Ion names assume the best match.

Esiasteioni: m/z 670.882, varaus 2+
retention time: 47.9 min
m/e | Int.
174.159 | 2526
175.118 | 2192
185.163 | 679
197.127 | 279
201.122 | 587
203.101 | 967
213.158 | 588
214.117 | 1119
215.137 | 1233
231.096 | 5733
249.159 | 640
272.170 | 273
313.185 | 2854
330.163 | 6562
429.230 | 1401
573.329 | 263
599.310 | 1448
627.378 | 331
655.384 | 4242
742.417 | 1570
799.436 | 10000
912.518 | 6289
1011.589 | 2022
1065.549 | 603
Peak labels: 175.12 -> y1+; 185.16 -> int(VL-CO); 203.10 -> a2+; 213.16 -> int(VL); 214.12 -> int(GGV); 231.10 -> b2+; 330.16 -> b3+; 429.23 -> b4+; 655.38 -> y7+; 742.42 -> y8+; 799.44 -> y9+; 912.52 -> y10+; 1011.59 -> y11+
Ranked matches:
1. TEVVLGSPGGVLGR: 0.99
Molecular formula: C58H101N17O19 | Explained intensity: 80% | Bond coverage: 7 of 13 | Neutral mass: 1339.749 Da | Residues the ladder does not order: T1-E2, P8-G13

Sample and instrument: Experimental condition: organism: Homo sapiens; material: dental calculus (ancient). The digestion used trypsin. The mass spectrometer was Q Exactive HF.